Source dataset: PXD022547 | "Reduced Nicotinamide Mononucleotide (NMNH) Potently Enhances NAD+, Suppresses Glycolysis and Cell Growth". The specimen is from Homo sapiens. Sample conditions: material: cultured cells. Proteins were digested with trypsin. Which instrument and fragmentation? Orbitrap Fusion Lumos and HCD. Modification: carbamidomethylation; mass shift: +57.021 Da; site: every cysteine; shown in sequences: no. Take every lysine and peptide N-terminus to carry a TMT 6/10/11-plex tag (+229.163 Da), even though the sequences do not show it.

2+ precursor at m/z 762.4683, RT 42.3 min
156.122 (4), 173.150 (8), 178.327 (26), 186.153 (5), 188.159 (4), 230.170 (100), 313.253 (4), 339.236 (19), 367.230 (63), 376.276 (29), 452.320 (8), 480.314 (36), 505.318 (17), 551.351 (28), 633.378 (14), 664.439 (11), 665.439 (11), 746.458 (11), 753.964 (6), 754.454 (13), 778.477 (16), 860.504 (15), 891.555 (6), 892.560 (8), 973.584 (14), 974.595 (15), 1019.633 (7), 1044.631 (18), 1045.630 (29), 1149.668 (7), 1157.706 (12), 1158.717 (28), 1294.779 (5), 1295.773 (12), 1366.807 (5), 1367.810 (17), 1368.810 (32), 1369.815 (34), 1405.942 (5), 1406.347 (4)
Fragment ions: y1 376.276, y2 505.318, y3 633.378, y4 746.458, y5 860.504, y6 973.584, y7 1044.631, y8 1157.706, b1 367.230, b2 480.314, b3 551.351, b4 664.439, b5 778.477, b6 891.555, a1 339.236, a2 452.320, precursor-NH3^2 753.964, whole tag 230.170, y6+i 974.595
Likeliest peptide: HLALNLQEK, 99%
Monoisotopic mass: 1522.9237 Da | Matched intensity: 62% | Organism: Homo sapiens | Measured neutral mass: 1522.922 Da | Order not shown by the fragments: none